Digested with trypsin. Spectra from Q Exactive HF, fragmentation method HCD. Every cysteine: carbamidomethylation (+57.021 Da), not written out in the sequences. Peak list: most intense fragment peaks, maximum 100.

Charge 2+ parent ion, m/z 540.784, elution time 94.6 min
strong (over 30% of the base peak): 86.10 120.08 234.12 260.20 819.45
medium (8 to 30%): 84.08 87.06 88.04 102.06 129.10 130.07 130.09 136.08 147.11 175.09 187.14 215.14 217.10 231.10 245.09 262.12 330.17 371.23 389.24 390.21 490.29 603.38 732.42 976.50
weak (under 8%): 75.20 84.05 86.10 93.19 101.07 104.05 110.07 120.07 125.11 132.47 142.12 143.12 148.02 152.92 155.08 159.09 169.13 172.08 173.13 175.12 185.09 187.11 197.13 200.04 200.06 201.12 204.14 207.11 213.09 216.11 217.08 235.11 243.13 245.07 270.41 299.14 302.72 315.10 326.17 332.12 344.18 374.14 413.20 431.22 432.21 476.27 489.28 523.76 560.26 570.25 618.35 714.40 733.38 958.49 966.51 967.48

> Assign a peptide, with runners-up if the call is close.
NFSELTELK
Probability correct: 99%

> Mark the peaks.
147.11 y1; 260.20 y2; 389.24 y3; 490.29 y4; 603.38 y5; 732.42 y6; 819.45 y7; 966.51 y8; 262.12 b2; 129.10 y1-H2O; 130.09 y1-NH3; 371.23 y3-H2O; 714.40 y6-H2O; 245.09 b2-NH3; 332.12 b3-NH3; 87.06 a1; 234.12 a2; 187.14 internal LT-CO; 197.13 internal LT-H2O; 207.11 internal FS-CO; 213.09 internal TE-H2O; 215.14 internal LT; 217.08 internal SE; 231.10 internal TE; 235.11 internal FS; 243.13 internal EL; 326.17 internal ELT-H2O; 330.17 internal SEL; 344.18 internal ELT; 431.22 internal SELT; 84.05 imm. E-H2O; 84.08 imm. K-NH3; 86.10 imm. L/I; 102.06 imm. E; 120.08 imm. F